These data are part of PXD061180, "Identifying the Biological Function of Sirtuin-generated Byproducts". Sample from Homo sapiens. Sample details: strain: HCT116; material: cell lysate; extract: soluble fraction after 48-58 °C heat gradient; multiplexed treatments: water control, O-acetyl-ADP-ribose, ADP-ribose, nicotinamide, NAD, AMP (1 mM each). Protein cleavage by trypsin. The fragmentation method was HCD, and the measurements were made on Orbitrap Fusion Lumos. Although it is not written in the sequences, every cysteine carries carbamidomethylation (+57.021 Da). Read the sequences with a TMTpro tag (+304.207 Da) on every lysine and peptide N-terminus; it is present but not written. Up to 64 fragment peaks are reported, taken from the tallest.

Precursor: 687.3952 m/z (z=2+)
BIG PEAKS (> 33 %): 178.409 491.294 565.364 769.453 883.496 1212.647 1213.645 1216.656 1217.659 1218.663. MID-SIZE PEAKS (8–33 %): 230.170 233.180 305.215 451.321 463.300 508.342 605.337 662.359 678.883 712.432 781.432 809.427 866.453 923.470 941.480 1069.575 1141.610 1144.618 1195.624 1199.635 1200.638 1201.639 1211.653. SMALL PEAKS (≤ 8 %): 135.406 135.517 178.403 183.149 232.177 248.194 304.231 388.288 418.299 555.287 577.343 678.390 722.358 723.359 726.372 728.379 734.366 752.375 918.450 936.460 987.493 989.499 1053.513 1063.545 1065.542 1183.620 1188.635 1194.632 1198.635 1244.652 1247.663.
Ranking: {"WNGFGGK": "very high"}
Chemical formula: C52[13C]14H98N12[15N]4O15; Error: +0.7 ppm; Matched intensity: 34%; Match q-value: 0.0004; Source protein: Oxidized purine nucleoside triphosphate hydrolase (NUDT1, P36639); Location: 32-38; Taxon: Homo sapiens; Measured neutral mass: 1372.776 Da
Interpreted peaks:
  305.215 tag ion
  451.321 y1
  463.300 a1
  491.294 b1
  508.342 y2
  565.364 y3
  577.343 a2
  605.337 b2
  662.359 b3
  678.390 parent-H2O++
  678.883 parent-NH3++
  712.432 y4
  769.453 y5
  781.432 a4
  809.427 b4
  866.453 b5
  883.496 y6
  923.470 b6